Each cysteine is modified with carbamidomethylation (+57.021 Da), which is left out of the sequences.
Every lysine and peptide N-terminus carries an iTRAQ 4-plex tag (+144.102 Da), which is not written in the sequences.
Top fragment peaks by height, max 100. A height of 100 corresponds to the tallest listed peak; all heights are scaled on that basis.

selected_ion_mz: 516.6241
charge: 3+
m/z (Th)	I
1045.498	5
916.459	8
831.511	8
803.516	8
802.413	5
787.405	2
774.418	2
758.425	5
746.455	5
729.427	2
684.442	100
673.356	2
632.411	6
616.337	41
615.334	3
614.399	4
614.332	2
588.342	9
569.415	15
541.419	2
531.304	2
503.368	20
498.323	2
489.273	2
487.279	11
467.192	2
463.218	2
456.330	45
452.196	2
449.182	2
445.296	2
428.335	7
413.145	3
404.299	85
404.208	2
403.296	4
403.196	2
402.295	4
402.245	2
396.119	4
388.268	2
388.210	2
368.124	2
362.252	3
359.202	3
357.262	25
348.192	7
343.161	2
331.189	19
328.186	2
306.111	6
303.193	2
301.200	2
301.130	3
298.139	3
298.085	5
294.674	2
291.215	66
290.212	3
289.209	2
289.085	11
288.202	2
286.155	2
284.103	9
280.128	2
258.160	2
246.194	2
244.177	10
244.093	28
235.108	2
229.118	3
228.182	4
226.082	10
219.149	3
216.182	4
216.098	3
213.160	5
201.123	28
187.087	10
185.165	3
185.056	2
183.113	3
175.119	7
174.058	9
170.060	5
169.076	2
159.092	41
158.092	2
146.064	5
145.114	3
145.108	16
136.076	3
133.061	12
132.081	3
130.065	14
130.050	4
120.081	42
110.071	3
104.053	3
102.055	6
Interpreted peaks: y1 (291.22), y2 (404.30), y3 (503.37), y4 (632.41), y5 (746.46), b1 (331.19), b3 (616.34), b4 (802.41), b5 (916.46), b6 (1045.50), y4-H2O (614.40), y5-NH3 (729.43), a1 (303.19), a2 (489.27), a3 (588.34), a4 (774.42), int(NEV) (343.16), imm(E) (102.06), imm(W) (159.09), intact tag (145.11)
Sequence: WWVWNEVLK - 0.99
Chemical formula: C72[13C]6H110N16[15N]2O15
Theoretical neutral mass: 1546.8540 Da
Mass error: -2.3 ppm
Intensity explained: 37%
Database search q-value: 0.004
Taxon: Mus musculus

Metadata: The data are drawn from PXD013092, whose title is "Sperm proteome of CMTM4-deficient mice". The sample is from Mus musculus. Sample details: material: sperm; itraq mix: Cmtm4 knockout and wild type. The protein sample was treated with trypsin for digestion. Mass spectrometer: Q Exactive.